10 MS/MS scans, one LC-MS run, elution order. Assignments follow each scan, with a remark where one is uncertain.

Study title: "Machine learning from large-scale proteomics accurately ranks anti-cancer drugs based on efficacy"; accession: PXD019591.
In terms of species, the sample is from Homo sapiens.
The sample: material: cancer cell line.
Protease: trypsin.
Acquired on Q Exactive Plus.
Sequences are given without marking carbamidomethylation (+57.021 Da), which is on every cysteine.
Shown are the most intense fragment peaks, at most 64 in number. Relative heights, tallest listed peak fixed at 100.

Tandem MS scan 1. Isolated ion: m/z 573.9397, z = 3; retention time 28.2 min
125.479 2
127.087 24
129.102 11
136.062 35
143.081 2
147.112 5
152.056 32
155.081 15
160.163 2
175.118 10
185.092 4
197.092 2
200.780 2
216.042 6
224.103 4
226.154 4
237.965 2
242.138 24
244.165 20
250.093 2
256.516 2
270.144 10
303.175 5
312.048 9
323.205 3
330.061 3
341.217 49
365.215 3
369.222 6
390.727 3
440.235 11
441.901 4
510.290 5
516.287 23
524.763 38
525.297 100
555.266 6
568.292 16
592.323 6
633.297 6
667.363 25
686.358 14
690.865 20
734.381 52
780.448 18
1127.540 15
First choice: GPSGS[+79.9663]ASSRPGVSATPPK [70%]; or GPSGSASSRPGVS[+79.9663]ATPPK [10%]; or GPSGSASSRPGVSAT[+79.9663]PPK [5%]
Too few site-determining ions to place the modification firmly.
Observed mass: 1718.797 Da
Assigned peaks (first sequence):
734.381  y16-H3PO4++
341.217  y3
127.087  a2
244.165  y2
690.865  y15-H3PO4++
155.081  b2
129.102  y1-H2O
270.144  ATP internal
592.323  y12++
555.266  b13-H3PO4++
147.112  y1
226.154  y2-H2O
224.103  b3-H2O
323.205  y3-H2O

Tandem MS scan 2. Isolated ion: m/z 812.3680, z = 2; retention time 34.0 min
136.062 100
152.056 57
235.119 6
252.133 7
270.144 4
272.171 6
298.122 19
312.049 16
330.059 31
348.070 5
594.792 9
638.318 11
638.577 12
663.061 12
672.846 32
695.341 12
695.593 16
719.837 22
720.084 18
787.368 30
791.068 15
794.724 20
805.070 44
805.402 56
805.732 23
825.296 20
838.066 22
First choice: no peptide assigned
Observed mass: 1622.721 Da

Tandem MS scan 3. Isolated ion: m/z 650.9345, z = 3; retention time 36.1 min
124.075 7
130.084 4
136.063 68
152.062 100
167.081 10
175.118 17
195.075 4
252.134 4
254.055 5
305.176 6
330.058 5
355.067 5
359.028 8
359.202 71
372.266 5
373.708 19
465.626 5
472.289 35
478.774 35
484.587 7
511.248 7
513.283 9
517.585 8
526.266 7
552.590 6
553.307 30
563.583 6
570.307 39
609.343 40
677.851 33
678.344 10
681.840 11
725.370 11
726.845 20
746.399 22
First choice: no reliable match
Observed mass: 1949.782 Da

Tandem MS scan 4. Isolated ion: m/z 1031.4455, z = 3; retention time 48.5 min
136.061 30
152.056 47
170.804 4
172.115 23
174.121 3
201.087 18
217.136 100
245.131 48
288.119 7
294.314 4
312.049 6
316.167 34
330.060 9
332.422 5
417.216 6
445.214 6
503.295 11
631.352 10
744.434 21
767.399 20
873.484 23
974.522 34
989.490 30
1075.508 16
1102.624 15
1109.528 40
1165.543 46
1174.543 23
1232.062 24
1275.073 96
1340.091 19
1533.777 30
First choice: MLAESDES[+79.9663]GDEESVSQTDKTELQNTLR [95%]
Modifications: phosphorylation on S8 | Mass error: -1.0 ppm | Observed mass: 3091.315 Da | Residues the ladder does not order: M1-L2, S5-S8, G9-D10, E11-V14, S15-D18, N24-R27
Assigned peaks:
217.136  a2
245.131  b2
316.167  b3
974.522  y8
989.490  y17++
1533.777  y13
1232.062  y22-H3PO4++
1174.543  y21-H3PO4++
873.484  y7
744.434  y6
767.399  y13++
1340.091  y24-H3PO4++
201.087  AE internal
1075.508  y19++
1102.624  y9
503.295  y4
631.352  y5
288.119  AES internal
445.214  b4
417.216  a4

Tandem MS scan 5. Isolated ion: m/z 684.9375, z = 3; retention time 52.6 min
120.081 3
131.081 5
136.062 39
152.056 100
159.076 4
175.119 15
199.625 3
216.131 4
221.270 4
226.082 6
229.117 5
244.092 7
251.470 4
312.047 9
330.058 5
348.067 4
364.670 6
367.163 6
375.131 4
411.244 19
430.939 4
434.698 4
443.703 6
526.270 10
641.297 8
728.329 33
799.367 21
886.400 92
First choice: SSS[+79.9663]MS[+79.9663]SIDLVSASDDVHR [15%]; or SSS[+79.9663]MSS[+79.9663]IDLVSASDDVHR [15%]; or SS[+79.9663]SMS[+79.9663]SIDLVSASDDVHR [15%]; or SS[+79.9663]SMSS[+79.9663]IDLVSASDDVHR [15%]
Too few site-determining ions to place the modification firmly.
Observed mass: 2051.791 Da
Assigned peaks (first sequence):
886.400  y8
728.329  y6
799.367  y7
411.244  y3
175.119  y1
526.270  y4
641.297  y5
244.092  b3-H3PO4
443.703  y8++
364.670  y6++
229.117  ID internal
131.081  SA-CO internal
375.131  b4-H3PO4
159.076  SA internal
434.698  y8-H2O++

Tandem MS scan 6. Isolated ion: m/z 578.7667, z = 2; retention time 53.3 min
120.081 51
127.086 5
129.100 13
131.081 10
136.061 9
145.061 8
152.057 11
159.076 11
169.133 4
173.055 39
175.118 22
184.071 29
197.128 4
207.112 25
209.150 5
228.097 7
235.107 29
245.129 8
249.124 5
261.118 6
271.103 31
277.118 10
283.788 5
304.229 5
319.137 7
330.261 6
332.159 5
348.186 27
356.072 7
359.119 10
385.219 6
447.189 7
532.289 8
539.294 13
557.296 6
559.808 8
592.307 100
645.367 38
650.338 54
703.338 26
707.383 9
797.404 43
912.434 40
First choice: unidentified
Observed mass: 1155.519 Da

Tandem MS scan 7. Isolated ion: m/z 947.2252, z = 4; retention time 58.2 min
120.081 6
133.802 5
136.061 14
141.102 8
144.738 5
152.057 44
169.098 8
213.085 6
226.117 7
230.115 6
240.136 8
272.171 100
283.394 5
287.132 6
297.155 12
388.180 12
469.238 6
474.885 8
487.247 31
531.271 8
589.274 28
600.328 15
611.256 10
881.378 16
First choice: not identified
Observed mass: 3784.872 Da

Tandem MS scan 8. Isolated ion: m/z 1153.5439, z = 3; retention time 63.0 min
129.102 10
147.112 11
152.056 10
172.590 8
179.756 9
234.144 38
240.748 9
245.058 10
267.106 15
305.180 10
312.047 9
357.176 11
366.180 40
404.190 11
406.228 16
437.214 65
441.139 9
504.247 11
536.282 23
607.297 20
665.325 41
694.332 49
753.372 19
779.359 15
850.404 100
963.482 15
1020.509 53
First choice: no confident match
Observed mass: 3457.610 Da

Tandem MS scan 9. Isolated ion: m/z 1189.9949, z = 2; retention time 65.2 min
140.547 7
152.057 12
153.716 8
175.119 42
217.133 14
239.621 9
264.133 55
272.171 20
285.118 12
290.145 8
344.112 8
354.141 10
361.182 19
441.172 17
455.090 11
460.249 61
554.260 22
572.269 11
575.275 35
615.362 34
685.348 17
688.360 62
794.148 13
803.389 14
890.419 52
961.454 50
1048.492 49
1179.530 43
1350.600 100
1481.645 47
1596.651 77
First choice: S[+79.9663]QSSSLLDMGNMSASDLDVADR [30%]; or SQSSS[+79.9663]LLDMGNMSASDLDVADR [25%]; or SQS[+79.9663]SSLLDMGNMSASDLDVADR [25%]; or SQSS[+79.9663]SLLDMGNMSASDLDVADR [15%]
Too few site-determining ions to place the modification firmly.
Observed mass: 2377.975 Da
Assigned peaks (first sequence):
1350.600  y13
1596.651  y15
688.360  y6
460.249  y4
890.419  y8
961.454  y9
1048.492  y10
1481.645  y14
1179.530  y11
175.119  y1
575.275  y5
361.182  y3
685.348  b7-H3PO4
803.389  y7
285.118  b3-H3PO4
572.269  b6-H3PO4
290.145  y2

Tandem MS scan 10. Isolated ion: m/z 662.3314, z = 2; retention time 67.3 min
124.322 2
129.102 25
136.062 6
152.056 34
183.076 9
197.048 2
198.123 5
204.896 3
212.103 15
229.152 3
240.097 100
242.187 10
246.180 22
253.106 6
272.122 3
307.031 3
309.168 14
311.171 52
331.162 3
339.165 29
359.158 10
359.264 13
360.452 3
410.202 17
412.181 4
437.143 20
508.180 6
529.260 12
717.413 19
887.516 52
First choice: no reliable match
Observed mass: 1322.648 Da